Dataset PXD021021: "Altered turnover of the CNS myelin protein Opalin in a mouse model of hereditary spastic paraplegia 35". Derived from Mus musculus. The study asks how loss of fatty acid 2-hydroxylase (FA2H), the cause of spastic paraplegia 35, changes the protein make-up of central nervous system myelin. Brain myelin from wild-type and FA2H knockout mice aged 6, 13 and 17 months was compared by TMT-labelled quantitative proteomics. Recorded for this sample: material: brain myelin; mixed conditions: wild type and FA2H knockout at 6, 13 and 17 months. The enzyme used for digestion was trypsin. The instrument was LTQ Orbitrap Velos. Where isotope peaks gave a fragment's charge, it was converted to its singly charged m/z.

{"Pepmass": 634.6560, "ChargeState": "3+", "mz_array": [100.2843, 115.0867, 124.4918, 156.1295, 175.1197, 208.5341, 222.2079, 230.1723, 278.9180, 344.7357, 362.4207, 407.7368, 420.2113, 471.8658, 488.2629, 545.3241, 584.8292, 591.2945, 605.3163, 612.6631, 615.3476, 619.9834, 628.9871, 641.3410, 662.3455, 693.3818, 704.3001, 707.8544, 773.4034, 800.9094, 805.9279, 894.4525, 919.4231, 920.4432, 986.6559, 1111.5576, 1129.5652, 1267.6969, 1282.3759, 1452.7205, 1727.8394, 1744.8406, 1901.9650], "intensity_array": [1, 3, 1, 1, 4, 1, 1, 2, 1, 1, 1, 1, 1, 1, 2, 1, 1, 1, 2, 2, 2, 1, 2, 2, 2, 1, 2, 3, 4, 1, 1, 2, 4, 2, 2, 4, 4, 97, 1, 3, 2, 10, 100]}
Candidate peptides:
#1 [+229.1629]-EEERPLPENEFQR | probable
Modified residues: a TMT 6/10/11-plex tag on the N-terminus
Monoisotopic mass: 1900.9482 Da
Share of listed intensity explained: 48%
Fragment annotation:
y1: 175.1197
intact tag: 230.1723
b2: 488.2629
b8(2+): 605.3163
precursor-NH3(3+): 628.9871
b9(2+): 662.3455
y11(2+): 707.8544
b4: 773.4034
y7: 919.4231
y9-H2O: 1111.5576
y9: 1129.5652
b10: 1452.7205
b12: 1727.8394
precursor: 1901.9650